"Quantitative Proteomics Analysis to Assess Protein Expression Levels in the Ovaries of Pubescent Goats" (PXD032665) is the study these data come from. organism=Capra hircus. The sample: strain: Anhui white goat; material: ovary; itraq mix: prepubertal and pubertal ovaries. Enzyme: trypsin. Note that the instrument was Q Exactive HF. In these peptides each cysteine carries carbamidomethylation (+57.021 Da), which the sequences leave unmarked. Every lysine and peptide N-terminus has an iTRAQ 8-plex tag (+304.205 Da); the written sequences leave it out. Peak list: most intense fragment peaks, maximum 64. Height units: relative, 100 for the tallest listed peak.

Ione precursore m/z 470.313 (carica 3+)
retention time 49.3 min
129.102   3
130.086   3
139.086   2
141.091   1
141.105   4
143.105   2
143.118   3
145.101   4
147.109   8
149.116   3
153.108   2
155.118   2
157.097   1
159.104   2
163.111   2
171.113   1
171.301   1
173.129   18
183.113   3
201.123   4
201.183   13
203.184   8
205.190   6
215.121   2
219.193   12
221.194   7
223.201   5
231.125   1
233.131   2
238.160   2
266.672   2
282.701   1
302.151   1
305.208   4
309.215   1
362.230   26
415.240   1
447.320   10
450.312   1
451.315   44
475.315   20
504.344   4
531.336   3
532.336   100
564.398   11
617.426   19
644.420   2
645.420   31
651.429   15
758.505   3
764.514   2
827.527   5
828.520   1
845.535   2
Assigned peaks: 143.118 [internal-LG-CO], 171.113 [internal-LG], 173.129 [internal-LS-CO], 183.113 [internal-LS-H2O], 201.123 [internal-LS], 282.701 [y2²⁺], 305.208 [intact tag], 362.230 [b1], 447.320 [a2], 451.315 [y1], 475.315 [b2], 504.344 [a3], 532.336 [b3], 564.398 [y2], 617.426 [a4], 645.420 [b4], 651.429 [y3], 758.505 [b5], 764.514 [y4], 827.527 [b6-H2O], 845.535 [b6]
Putative peptide: GLGILSLK
P(correct): 99%
Mods: only the fixed ones
Explained intensity: 75%
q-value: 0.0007
Order not shown by the fragments: none